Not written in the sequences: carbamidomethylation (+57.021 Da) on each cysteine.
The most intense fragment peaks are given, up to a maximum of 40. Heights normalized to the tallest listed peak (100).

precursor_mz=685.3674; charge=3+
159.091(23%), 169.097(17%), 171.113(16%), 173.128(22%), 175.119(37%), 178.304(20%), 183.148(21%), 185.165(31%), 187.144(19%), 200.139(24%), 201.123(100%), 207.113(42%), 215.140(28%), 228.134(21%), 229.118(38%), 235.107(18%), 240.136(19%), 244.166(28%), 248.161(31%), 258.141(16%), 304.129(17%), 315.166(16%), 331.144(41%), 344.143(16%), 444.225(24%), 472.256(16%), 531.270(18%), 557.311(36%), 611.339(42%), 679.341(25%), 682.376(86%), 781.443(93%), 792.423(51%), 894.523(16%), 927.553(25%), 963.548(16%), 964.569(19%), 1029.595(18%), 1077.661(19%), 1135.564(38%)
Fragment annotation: y2 +TK 248.16; y5 +SYL 611.34; y6 +A 682.38; y7 +V 781.44; y8 +L 894.52; b2 +IG 171.11; b3 +C 331.14; b4 +L 444.23; b5 +L 557.31; y9-H2O 963.55; GGL internal 228.13; LSGG internal 315.17
Peptide matches:
#1 IGCLLSGGLDSSLVASYLTK | fairly high, 90%
Matched intensity: 36% | Cleavages seen: 9 of 19

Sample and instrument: Sample conditions: organism: Meandrina meandrites; material: coral nubbin (tissue with skeleton). The protease used was trypsin. Instrument used: Orbitrap Fusion Lumos.